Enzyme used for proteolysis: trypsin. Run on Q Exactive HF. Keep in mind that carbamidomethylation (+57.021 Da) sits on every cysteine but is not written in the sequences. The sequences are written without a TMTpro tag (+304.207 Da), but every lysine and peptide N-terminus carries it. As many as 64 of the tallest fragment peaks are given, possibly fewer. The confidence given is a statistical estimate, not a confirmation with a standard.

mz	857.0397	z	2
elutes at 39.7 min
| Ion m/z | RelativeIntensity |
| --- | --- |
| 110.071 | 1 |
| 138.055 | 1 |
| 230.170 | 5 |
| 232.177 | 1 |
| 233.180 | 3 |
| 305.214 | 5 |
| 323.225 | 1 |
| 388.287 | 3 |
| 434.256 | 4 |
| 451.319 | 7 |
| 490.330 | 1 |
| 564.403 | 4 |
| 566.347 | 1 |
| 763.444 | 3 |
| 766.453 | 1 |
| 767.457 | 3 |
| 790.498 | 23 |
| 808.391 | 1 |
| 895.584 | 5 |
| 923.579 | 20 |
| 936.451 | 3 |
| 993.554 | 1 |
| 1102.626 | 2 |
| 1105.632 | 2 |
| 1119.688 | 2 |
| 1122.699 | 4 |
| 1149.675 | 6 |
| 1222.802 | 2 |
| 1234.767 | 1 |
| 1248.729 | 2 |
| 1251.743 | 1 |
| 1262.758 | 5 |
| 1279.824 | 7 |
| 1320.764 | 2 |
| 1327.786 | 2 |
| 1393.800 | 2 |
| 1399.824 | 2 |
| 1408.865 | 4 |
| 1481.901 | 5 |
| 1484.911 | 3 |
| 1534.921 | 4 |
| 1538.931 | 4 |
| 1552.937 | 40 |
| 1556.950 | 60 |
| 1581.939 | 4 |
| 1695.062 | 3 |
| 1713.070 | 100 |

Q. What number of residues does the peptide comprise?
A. Residue count: 7.

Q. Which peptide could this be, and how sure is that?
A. EGKPELK
Confidence: firm

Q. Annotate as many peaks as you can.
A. 451.319 (y1); 564.403 (y2); 790.498 (y4); 1222.802 (y5); 1279.824 (y6); 434.256 (b1); 923.579 (b3); 1149.675 (b5); 1262.758 (b6); 895.584 (a3); 1234.767 (a6); 1713.070 (prec); 305.214 (cleaved tag)